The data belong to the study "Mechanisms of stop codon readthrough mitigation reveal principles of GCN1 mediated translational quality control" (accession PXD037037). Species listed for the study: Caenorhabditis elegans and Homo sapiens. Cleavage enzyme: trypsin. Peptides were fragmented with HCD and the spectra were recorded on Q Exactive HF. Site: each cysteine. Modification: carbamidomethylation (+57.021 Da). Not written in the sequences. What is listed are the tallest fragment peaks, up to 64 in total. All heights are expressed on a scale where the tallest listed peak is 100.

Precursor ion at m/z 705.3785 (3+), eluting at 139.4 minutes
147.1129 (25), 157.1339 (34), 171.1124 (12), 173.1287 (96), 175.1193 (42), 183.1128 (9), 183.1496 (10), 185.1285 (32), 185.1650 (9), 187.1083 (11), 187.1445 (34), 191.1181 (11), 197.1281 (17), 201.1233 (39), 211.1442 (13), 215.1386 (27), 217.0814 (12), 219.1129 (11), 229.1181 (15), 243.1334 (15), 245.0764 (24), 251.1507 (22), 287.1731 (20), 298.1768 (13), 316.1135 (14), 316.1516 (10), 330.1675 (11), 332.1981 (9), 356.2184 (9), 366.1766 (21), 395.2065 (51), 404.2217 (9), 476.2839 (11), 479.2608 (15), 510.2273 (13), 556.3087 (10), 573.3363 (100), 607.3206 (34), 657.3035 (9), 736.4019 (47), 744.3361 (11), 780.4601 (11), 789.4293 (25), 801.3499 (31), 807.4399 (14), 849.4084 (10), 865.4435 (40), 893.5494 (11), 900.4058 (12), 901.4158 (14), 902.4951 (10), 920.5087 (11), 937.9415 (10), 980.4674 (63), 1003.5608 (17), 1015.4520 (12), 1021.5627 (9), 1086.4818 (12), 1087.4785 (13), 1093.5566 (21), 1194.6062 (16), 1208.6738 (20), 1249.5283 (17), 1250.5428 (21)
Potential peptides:
1. LHDIQVTLTLDEYPTSLR (secure)
PTMs: none
Formula: C94H152N24O31
Matched intensity: 61%
Bond coverage: 13 of 17
Neutral mass: 2113.114 Da
Residues whose order the peaks leave open: L1-H2, V6-T7, T15-L17
Fragment ions:
147.1129 25 none
157.1339 34 none
171.1124 12 none
173.1287 96 VT-CO internal
175.1193 42 y1
183.1128 9 VT-H2O internal
183.1496 10 none
185.1285 32 none
185.1650 9 none
187.1083 11 none
187.1445 34 TL-CO internal
191.1181 11 none
197.1281 17 TL-H2O internal
201.1233 39 VT internal
211.1442 13 none
215.1386 27 TL internal
217.0814 12 DE-CO internal
219.1129 11 none
229.1181 15 DI internal
243.1334 15 none
245.0764 24 DE internal
251.1507 22 b2
287.1731 20 y5^2
298.1768 13 none
316.1135 14 none
316.1516 10 none
330.1675 11 TLD internal
332.1981 9 none
356.2184 9 none
366.1766 21 b3
395.2065 51 none
404.2217 9 b7^2
476.2839 11 y4
479.2608 15 b4
510.2273 13 none
556.3087 10 y5-NH3
573.3363 100 y5
607.3206 34 b5
657.3035 9 none
736.4019 47 y6
744.3361 11 none
780.4601 11 none
789.4293 25 b7-H2O
801.3499 31 none
807.4399 14 b7
849.4084 10 none
865.4435 40 y7
893.5494 11 none
900.4058 12 none
901.4158 14 none
902.4951 10 none
920.5087 11 b8
937.9415 10 none
980.4674 63 y8
1003.5608 17 b9-H2O
1015.4520 12 none
1021.5627 9 b9
1086.4818 12 none
1087.4785 13 none
1093.5566 21 y9
1194.6062 16 y10
1208.6738 20 none
1249.5283 17 none
1250.5428 21 none